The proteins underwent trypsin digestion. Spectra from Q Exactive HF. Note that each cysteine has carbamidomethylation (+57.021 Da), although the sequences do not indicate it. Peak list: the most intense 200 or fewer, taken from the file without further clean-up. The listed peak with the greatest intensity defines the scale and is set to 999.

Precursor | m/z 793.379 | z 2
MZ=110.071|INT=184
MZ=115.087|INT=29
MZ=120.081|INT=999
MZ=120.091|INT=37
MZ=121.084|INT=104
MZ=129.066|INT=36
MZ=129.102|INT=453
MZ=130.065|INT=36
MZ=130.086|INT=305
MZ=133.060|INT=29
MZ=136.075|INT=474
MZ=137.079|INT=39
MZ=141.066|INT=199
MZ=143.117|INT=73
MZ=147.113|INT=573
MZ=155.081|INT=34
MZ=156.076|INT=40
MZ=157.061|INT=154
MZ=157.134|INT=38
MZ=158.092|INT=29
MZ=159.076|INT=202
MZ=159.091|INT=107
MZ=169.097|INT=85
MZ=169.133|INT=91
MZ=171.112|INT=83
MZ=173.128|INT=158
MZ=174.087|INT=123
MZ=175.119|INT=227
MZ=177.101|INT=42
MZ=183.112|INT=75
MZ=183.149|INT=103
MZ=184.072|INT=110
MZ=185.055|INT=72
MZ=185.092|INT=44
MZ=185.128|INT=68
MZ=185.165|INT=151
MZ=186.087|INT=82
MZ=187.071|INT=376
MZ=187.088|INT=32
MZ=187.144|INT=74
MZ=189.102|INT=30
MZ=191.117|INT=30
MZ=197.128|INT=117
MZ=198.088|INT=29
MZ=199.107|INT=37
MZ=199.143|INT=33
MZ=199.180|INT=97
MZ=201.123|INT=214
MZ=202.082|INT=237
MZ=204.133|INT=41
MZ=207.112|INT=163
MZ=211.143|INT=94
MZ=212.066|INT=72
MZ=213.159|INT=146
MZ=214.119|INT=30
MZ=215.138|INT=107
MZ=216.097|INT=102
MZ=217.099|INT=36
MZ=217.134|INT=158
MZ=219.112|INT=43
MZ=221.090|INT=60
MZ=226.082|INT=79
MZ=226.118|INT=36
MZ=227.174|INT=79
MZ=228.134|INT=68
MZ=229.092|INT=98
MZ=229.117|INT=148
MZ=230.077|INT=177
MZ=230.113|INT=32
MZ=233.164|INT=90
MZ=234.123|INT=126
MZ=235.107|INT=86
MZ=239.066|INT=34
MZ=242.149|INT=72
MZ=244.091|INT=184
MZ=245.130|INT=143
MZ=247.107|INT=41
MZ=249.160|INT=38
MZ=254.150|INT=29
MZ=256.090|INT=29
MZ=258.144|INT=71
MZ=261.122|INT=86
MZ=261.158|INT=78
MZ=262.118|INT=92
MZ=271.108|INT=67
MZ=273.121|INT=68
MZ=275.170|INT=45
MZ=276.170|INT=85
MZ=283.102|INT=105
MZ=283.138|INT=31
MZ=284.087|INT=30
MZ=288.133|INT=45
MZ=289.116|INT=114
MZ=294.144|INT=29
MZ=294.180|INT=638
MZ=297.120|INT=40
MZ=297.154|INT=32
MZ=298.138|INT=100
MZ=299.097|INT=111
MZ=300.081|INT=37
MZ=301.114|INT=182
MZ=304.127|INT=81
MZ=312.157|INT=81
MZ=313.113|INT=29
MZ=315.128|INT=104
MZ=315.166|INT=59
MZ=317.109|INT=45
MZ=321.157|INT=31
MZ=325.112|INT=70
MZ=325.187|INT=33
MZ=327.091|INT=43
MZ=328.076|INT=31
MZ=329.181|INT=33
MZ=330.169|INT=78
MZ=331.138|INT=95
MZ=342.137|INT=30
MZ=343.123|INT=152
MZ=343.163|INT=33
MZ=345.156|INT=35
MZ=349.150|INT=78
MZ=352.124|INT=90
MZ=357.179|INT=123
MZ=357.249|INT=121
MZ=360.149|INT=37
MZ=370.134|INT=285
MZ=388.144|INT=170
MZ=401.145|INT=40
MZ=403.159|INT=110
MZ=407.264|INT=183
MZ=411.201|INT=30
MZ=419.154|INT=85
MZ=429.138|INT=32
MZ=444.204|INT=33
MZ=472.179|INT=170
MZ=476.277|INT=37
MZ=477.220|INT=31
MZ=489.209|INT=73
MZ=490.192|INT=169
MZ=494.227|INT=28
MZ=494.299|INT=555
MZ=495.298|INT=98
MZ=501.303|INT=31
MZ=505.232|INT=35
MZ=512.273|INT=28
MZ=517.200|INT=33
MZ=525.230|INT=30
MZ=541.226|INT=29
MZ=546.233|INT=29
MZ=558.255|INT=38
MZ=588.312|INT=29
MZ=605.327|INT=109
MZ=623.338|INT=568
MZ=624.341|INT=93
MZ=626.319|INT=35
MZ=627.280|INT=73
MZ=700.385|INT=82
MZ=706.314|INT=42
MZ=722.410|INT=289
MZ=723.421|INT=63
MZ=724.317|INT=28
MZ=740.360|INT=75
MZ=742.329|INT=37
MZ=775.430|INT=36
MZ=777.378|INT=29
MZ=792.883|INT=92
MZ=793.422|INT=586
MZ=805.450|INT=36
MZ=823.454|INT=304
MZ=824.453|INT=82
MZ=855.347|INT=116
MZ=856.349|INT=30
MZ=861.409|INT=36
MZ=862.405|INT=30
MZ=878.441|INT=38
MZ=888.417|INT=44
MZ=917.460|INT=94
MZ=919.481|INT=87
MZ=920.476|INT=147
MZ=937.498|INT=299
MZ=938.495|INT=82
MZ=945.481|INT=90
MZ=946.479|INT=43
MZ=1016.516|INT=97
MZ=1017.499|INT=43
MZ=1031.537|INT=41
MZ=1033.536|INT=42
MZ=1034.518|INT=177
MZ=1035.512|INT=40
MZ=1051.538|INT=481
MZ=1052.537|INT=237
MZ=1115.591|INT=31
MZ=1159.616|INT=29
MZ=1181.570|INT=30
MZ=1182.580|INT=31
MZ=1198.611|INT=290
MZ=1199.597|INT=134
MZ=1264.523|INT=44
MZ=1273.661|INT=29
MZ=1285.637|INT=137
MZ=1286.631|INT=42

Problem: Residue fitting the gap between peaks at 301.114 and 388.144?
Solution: gap=87.030; residue=serine (S); residue mass=87.032

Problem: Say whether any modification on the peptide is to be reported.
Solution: No modifications to list.

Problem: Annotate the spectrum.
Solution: 120.081 imm. F, 294.180 y(2), 147.113 y(1), 623.338 y(5), 494.299 y(4), 1051.538 y(9), 129.102 y(1)-18, 187.071 b(2), 130.086 y(1)-17, 823.454 y(7), 937.498 y(8), 1198.611 y(10), 722.410 y(6), 370.134 b(4)-18, 1052.537 y(9) M+1, 202.082 internal-NS, 201.123 internal-TV, 159.076 a(2), 407.264 y(3), 301.114 b(3), 230.077 internal-DN, 1034.518 y(9)-17, 388.144 b(4), 207.112 internal-SF-28, 173.128 internal-TV-28, 229.117 internal-VE, 920.476 y(8)-17, 1285.637 y(11), 234.123 internal-FN-28, 174.087 internal-NS-28, 299.097 internal-DNS-18, 184.072 internal-NS-18, 605.327 y(5)-18, 283.102 b(3)-18, 121.084 imm. F M+1, 216.097 internal-NT, 229.092 internal-NN, 495.298 y(4) M+1, 331.138 internal-NSF-18, 624.341 y(5) M+1, 262.118 internal-FN, 233.164 internal-LF-28, 919.481 y(8)-18, 235.107 internal-SF, 276.170 y(2)-18, 824.453 y(7) M+1, 938.495 y(8) M+1, 261.158 internal-LF, 349.150 internal-NSF, 183.112 internal-TV-18, 273.121 a(3), 315.166 internal-NTV, 317.109 internal-DNS, 1033.536 y(9)-18, 1286.631 y(11) M+1, 360.149 a(4), 217.099 internal-SF-18, 805.450 y(7)-18, 517.200 b(5)-18, 297.154 internal-NTV-18, 284.087 b(3)-17, 198.088 internal-NT-18

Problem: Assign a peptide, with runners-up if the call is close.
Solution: ADNSFNNTVESLFK
Confidence: very high, 99%

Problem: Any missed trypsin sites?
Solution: No.

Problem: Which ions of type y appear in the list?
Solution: y1, y2, y3, y4, y5, y6, y7, y8, y9, y10 and y11.

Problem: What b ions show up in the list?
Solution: b2, b3 and b4.